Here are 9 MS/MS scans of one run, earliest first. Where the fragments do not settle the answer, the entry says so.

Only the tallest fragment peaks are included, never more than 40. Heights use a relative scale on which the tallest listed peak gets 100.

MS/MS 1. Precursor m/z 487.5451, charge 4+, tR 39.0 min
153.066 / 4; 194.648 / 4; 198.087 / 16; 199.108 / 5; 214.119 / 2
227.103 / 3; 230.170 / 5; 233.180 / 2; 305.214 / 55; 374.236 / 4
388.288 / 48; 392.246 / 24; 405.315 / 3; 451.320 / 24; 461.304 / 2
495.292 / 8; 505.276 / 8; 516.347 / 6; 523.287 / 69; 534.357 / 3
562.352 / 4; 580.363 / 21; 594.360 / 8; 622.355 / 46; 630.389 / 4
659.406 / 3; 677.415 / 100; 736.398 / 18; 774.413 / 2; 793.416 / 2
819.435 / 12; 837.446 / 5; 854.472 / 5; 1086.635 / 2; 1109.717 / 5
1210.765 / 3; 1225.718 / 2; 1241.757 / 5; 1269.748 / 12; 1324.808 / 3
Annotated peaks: 677.415: y3, 523.287: b2, 305.214: whole tag, 622.355: b3, 451.320: y1, 392.246: b1, 580.363: y2, 736.398: b4, 819.435: b5-H2O, 1269.748: b6, 594.360: a3, 495.292: a2, 505.276: b2-H2O, 516.347: internal TK(+304.21)-H2O, 1241.757: a6, 199.108: internal PE-CO, 1109.717: y4, 837.446: b5, 562.352: y2-H2O, 1210.765: y5, 659.406: y3-H2O, 227.103: internal PE, 1324.808: y6, 534.357: internal TK(+304.21), 214.119: internal VN
Call: (+304.21)-SMVNTK(+304.21)PEK(+304.21) selected as M+1, confident, 99%

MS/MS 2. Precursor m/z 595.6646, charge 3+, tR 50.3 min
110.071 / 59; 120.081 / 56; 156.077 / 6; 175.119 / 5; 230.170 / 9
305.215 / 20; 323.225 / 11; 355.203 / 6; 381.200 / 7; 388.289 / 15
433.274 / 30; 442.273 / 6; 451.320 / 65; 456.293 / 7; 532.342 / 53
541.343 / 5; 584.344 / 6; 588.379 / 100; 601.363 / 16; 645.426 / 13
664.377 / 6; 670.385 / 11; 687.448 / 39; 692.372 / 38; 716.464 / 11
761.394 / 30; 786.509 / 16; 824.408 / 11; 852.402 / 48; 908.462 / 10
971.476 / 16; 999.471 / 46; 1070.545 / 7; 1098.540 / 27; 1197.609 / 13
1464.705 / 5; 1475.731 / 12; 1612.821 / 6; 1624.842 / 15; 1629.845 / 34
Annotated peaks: 588.379: y2, 451.320: y1, 110.071: immonium H, 120.081: immonium F, 532.342: b2, 852.402: b4, 999.471: b5, 687.448: y3, 692.372: b3, 433.274: b1, 1098.540: b6, 305.215: whole tag, 786.509: y4, 971.476: a5, 1197.609: b7, 824.408: a4, 1070.545: a6, 664.377: a3
Call: (+304.21)-QVC(+57.02)C(+57.02)FVVHK(+304.21), confident, 99%

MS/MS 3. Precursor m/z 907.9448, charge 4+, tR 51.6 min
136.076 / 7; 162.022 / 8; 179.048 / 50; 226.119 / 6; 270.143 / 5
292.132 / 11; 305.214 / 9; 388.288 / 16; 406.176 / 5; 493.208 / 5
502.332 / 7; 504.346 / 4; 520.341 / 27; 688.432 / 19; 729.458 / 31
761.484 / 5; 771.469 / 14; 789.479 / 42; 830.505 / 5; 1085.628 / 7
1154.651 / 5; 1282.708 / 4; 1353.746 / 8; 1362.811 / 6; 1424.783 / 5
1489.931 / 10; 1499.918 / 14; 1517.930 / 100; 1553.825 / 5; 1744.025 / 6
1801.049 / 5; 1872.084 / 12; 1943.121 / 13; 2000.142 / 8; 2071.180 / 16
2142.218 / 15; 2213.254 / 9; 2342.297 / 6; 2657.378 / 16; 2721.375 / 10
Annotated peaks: 1517.930: b9, 179.048: y1, 789.479: b5, 729.458: internal PQAK(+304.21), 520.341: b2, 688.432: b4, 2071.180: b16, 2142.218: b17, 1499.918: b9-H2O, 771.469: b5-H2O, 1943.121: b14, 1872.084: b13, 292.132: y2, 1489.931: a9, 2213.254: b18, 305.214: whole tag, 2000.142: b15, 136.076: immonium Y, 502.332: b2-H2O, 1085.628: b8, 2342.297: b19, 1744.025: b11, 226.119: internal PQ, 761.484: a5, 493.208: y5, 406.176: y4, 270.143: internal PAT, 1801.049: b12, 504.346: internal AK(+304.21)
Call: K(+304.21)SPATPQAK(+304.21)PEGAAGAAAEEEEDEYSGGLC(+57.02), confident, 99%

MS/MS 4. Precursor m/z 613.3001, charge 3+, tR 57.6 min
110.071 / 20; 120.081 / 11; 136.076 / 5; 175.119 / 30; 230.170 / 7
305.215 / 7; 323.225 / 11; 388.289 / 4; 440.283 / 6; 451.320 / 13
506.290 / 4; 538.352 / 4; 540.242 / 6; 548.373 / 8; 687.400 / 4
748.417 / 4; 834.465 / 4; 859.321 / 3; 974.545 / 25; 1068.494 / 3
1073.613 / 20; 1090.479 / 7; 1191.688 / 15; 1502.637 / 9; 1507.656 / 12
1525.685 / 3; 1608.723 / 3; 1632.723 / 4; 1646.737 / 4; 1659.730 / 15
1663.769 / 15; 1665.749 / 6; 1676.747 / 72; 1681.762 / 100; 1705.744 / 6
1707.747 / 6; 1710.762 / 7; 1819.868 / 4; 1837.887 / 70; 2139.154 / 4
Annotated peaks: 1837.887: parent, 175.119: y1, 1663.769: b13, 1090.479: y9, 305.215: whole tag, 540.242: y4, 136.076: immonium Y, 748.417: b5, 506.290: b3, 1646.737: b13-NH3, 859.321: y7-NH3
Call: (+304.21)-SGGIETIANEYSDR with a sodium ion in place of a proton (+21.982 Da) (unlocalised), tentative, 40%

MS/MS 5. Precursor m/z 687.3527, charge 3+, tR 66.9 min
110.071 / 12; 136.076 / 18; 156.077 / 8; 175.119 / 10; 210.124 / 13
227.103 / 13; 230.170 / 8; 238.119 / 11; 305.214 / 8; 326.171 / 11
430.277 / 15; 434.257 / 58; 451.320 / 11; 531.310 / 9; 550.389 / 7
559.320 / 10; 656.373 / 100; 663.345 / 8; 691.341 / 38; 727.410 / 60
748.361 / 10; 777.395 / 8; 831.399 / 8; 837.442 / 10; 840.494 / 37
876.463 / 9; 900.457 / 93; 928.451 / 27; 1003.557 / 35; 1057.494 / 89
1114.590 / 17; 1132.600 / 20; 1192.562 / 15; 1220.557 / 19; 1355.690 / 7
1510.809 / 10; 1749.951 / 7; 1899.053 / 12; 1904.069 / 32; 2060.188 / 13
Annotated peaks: 656.373: y6, 900.457: a6, 1057.494: b7, 727.410: y7, 434.257: b1, 691.341: b3, 840.494: y8, 1003.557: y9, 928.451: b6, 1132.600: y10, 1220.557: b8, 136.076: immonium Y, 1114.590: y10-H2O, 430.277: y4, 1192.562: a8, 227.103: internal PE, 326.171: internal PEV, 238.119: internal GT(-18.01)P, 559.320: y5, 175.119: y1, 748.361: b4, 531.310: b2, 831.399: b5, 305.214: whole tag, 663.345: a3
Call: (+304.21)-EPC(+57.02)GT(-18.01)PEYLAPEVVGR, leaning, 80%; else (+304.21)-EPC(+57.02)GTPE(-18.01)YLAPEVVGR, doubtful, 5%
The site of the modification is ambiguous.

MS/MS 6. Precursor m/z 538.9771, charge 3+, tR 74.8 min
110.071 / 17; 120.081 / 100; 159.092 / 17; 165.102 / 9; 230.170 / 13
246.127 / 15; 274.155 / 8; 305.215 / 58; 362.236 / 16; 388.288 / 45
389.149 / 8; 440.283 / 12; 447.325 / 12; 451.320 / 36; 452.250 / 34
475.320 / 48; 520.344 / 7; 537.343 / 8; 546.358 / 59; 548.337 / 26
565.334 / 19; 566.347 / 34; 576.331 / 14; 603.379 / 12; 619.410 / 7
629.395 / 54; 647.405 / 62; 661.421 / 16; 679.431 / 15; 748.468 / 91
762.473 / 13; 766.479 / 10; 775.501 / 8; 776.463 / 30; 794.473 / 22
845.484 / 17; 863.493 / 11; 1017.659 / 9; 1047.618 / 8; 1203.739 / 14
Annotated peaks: 120.081: immonium F, 647.405: b4, 546.358: b3, 305.215: whole tag, 629.395: b4-H2O, 475.320: b2, 451.320: y1, 776.463: b5-H2O, 548.337: y2, 794.473: b5, 661.421: y3, 362.236: b1, 447.325: a2, 766.479: a5, 619.410: a4
Call: (+304.21)-GLATFC(+57.02)LD(-18.01)K(+304.21), leaning, 80%

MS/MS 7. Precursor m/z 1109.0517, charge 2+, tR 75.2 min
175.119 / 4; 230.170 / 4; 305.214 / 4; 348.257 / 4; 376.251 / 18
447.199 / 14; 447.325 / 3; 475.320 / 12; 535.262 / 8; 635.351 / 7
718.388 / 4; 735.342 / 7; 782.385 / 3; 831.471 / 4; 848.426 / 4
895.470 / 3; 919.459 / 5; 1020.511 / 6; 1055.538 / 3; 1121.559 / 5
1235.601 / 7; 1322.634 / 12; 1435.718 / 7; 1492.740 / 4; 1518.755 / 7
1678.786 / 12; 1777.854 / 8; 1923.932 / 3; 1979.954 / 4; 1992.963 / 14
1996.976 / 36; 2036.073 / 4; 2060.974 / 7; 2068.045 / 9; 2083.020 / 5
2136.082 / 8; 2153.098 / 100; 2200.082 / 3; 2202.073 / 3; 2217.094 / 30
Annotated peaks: 2217.094: parent, 376.251: b1, 447.199: y3-NH3, 1322.634: y12, 1678.786: y15-CH4SO, 475.320: b2, 1777.854: y16-CH4SO, 535.262: y4, 735.342: y6, 1435.718: y13, 635.351: b3, 1235.601: y11, 1518.755: y14-CH4SO, 1020.511: y9, 1121.559: y10, 919.459: y8, 718.388: b4-CH4SO, 348.257: a1, 831.471: b5-CH4SO, 175.119: y1, 305.214: whole tag, 848.426: y7, 782.385: b4, 447.325: a2, 895.470: b5
Call: (+304.21)-AVC(+57.02)M(+15.99)LSNTTAIAEAW(+31.99)AR, fairly confident, 85%

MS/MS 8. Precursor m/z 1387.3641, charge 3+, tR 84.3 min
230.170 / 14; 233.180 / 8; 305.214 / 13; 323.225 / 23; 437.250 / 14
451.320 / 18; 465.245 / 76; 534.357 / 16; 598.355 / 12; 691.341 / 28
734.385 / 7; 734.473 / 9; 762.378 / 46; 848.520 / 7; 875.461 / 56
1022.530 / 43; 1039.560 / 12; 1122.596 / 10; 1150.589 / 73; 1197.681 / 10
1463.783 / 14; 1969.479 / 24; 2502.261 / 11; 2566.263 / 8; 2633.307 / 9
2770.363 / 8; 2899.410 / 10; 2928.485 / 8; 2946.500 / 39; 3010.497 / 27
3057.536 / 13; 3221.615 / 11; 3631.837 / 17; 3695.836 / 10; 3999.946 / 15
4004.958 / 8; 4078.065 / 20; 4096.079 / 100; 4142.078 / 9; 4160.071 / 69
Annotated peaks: 451.320: y1, 534.357: y2-CH4SO, 1463.783: y10-CH4SO, 305.214: whole tag, 598.355: y2, 1197.681: y8-CH4SO, 734.473: y4-CH4SO, 2770.363: y22-CH4SO, 848.520: y5-CH4SO
Call: (+304.21)-FRC(+57.02)PEALFQPSFLGMESC(+57.02)GIHETTFNSIM(+15.99)K(+304.21) selected as M+1, tentative, 55%

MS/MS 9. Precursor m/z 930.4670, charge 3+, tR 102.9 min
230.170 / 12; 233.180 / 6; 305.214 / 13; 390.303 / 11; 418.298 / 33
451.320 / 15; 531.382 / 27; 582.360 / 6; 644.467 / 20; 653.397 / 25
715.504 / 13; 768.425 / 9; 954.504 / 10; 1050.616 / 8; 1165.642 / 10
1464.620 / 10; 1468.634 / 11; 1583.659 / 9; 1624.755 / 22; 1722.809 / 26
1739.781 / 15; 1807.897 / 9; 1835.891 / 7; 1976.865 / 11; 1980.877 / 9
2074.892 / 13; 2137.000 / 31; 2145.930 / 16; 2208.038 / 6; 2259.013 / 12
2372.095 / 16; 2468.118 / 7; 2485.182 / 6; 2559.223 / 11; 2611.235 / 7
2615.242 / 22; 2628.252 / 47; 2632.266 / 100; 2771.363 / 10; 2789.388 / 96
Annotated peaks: -
Call: not identified

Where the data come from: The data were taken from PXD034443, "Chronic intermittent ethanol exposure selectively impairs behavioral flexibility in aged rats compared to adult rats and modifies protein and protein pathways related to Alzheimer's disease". The analysed material came from Rattus norvegicus. Sample conditions: material: hippocampus; time: young adult (8 weeks old at start); tmt mix: ethanol gavage and water gavage rats; fraction: 13. Proteolysis was carried out with trypsin. The measurements were made on Q Exactive HF.